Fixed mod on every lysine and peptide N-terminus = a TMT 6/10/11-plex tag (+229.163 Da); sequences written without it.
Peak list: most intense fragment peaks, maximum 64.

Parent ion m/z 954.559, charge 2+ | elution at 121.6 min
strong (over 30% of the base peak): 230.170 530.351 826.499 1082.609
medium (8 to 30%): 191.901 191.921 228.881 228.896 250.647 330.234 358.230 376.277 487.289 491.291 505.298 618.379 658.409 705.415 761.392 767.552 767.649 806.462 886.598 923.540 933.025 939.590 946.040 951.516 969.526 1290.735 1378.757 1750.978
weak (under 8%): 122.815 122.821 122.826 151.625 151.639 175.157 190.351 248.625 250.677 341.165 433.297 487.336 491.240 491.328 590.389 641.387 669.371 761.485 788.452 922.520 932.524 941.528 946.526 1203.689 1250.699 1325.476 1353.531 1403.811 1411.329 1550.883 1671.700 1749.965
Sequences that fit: {"QFLSTYLPAQPGK": "very strong, 99%"}
Molecular formula: C84[13C]8H144N18[15N]2O23 | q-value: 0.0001 | Order not shown by the fragments: P8-A9
Marked peaks: 230.170 (intact tag), 330.234 (a1), 358.230 (b1), 376.277 (y1), 433.297 (y2), 487.289 (b2-H2O), 505.298 (b2), 530.351 (y3), 590.389 (a3), 618.379 (b3), 641.387 (y4-NH3), 658.409 (y4), 705.415 (b4), 788.452 (b5-H2O), 806.462 (b5), 826.499 (y6), 939.590 (y7), 941.528 (a6), 946.040 (prec-NH3^2), 951.516 (b6-H2O), 969.526 (b6), 1082.609 (b7), 1203.689 (y9), 1250.699 (b9), 1290.735 (y10), 1378.757 (b10), 1403.811 (y11), 1550.883 (y12)

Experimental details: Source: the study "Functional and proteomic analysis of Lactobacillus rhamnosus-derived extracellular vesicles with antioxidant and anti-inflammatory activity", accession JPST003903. Material from Lacticaseibacillus rhamnosus was analysed. Sample conditions: strain: BS-Pro-8 (KCTC 15876BP); material: bacterial vesicles (extracellular vesicles and cell-derived vesicles, pooled); method: TMT 6-plex, nano-LC C18, Orbitrap Exploris 480; tmt channels: extracellular vesicles and cell-derived vesicles. Digestion of the proteins employed trypsin. Which fragmentation method? HCD.